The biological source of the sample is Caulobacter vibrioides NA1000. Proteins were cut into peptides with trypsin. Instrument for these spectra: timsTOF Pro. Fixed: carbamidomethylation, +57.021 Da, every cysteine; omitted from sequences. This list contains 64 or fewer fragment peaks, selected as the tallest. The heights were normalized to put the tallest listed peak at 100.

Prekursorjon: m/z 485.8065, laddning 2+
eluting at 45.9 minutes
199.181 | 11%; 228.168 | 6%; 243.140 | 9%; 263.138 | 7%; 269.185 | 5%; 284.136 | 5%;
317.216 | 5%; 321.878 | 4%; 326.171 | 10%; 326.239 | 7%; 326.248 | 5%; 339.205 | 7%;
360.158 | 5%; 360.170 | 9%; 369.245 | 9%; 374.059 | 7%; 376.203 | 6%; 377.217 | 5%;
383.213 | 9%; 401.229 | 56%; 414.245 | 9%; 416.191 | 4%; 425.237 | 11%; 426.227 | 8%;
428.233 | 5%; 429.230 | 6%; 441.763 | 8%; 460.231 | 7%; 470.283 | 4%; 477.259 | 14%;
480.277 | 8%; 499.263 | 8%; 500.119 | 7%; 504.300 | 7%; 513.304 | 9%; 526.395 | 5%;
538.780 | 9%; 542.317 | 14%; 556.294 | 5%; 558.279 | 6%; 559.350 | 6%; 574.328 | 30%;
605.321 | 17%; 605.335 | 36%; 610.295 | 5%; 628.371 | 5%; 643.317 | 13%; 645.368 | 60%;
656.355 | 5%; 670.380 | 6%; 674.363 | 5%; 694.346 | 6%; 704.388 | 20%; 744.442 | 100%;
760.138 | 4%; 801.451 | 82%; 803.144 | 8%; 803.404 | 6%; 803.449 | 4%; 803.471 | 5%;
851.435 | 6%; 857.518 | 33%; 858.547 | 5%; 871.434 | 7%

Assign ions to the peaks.
y3 at 317.216, y5 at 574.328, y6 at 645.368, y7 at 744.442, y8 at 857.518, b3 at 326.248, a2 at 199.181

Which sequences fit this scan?
ILVAAWLGK
Conf.: confident, 99%
Close rivals: n/a